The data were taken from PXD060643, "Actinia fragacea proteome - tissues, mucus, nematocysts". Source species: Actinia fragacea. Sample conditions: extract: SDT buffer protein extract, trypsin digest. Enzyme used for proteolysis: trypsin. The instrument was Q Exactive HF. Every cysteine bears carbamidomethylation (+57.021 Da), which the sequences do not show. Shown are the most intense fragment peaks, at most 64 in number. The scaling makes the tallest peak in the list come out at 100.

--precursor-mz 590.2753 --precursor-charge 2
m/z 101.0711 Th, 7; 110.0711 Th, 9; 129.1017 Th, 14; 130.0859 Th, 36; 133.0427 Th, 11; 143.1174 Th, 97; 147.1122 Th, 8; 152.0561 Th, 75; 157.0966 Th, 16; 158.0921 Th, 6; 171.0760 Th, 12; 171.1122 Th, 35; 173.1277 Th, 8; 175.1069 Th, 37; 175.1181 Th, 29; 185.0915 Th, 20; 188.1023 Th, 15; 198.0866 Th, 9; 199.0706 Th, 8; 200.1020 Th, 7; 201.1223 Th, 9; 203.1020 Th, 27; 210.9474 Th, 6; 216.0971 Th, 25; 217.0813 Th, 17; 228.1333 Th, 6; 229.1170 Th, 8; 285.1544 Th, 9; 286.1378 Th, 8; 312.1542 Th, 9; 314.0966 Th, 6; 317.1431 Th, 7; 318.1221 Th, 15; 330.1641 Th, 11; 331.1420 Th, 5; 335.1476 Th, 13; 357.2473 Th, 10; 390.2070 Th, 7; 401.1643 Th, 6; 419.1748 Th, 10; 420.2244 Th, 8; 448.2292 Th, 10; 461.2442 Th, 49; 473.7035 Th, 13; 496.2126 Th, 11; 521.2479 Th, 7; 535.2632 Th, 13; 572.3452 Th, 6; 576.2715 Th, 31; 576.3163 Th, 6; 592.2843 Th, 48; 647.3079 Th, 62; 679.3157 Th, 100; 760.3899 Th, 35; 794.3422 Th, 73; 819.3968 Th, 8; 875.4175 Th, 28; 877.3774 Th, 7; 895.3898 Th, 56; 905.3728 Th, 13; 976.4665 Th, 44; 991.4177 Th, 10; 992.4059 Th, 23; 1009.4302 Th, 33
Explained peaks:
- 175.1181: y1 +R
- 335.1476: y2 +C
- 448.2292: y3 +I
- 535.2632: y4 +S
- 592.2843: y5 +G
- 679.3157: y6 +S
- 794.3422: y7 +D
- 895.3898: y8 +T
- 1009.4302: y9 +N
- 171.1122: b2 +GL
- 285.1544: b3 +N
- 158.0921: y1-NH3
- 318.1221: y2-NH3
- 877.3774: y8-H2O
- 991.4177: y9-H2O
- 992.4059: y9-NH3
- 496.2126: y9-H2O++
- 143.1174: a2
- 173.1277: int. SI-CO
- 188.1023: int. NT-CO
- 198.0866: int. NT-H2O
- 199.0706: int. TD-H2O
- 201.1223: int. SI
- 216.0971: int. NT
- 217.0813: int. TD
- 228.1333: int. LN
- 133.0427: immonium C(cam)
Top candidate: GLNTDSGSICR
Certainty: 99%
Competing matches: -
PTMs: only the fixed ones; Molecular formula: C45H78N16O19S; Mass error: +0.9 ppm; Backbone bonds with an ion: 9 of 10; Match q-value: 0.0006